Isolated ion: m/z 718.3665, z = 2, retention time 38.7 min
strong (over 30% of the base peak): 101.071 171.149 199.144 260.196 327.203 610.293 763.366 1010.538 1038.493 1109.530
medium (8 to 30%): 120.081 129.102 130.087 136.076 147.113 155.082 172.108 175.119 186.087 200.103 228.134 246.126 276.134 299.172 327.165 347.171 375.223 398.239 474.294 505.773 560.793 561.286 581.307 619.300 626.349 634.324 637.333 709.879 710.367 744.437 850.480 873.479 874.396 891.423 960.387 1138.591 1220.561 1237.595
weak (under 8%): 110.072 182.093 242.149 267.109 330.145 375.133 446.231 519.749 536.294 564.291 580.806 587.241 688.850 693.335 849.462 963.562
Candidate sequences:
- VVQAFQEC(cam)VDLK 0.99
Modifications: carbamidomethylation on C8
Formula: C63H102N16O20S
Precursor error: +0.5 ppm
Cleavages seen: 10 of 11
Source protein: Uncharacterized protein (PSYICH_LOCUS3220, A0A9P0G9V1)
Taxon: Psylliodes chrysocephalus
Observed mass: 1434.718 Da
Explained peaks: 147.113 [y1]; 260.196 [y2]; 375.223 [y3]; 474.294 [y4]; 634.324 [y5]; 763.366 [y6]; 891.423 [y7]; 1038.493 [y8]; 519.749 [y8++]; 1109.530 [y9]; 1237.595 [y10]; 619.300 [y10++]; 199.144 [b2]; 327.203 [b3]; 398.239 [b4]; 129.102 [y1-H2O]; 130.087 [y1-NH3]; 874.396 [y7-NH3]; 1220.561 [y10-NH3]; 610.293 [y10-H2O++]; 171.149 [a2]; 172.108 [internal QA-CO]; 200.103 [internal QA]; 228.134 [internal VQ]; 276.134 [internal FQ]; 299.172 [internal VQA]; 347.171 [internal QAF]; 375.133 [internal C(cam)VD]; 101.071 [imm. Q]; 120.081 [imm. F]

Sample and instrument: Sample origin: Psylliodes chrysocephalus. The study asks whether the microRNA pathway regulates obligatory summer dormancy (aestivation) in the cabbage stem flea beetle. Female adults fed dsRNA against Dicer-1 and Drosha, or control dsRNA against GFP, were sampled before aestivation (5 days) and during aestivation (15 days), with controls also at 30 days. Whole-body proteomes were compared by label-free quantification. Recorded for this sample: material: whole body, adult females (pool of 4). Proteolytic enzyme: trypsin. The peptide ions were fragmented by HCD; the mass spectrometer was Q Exactive.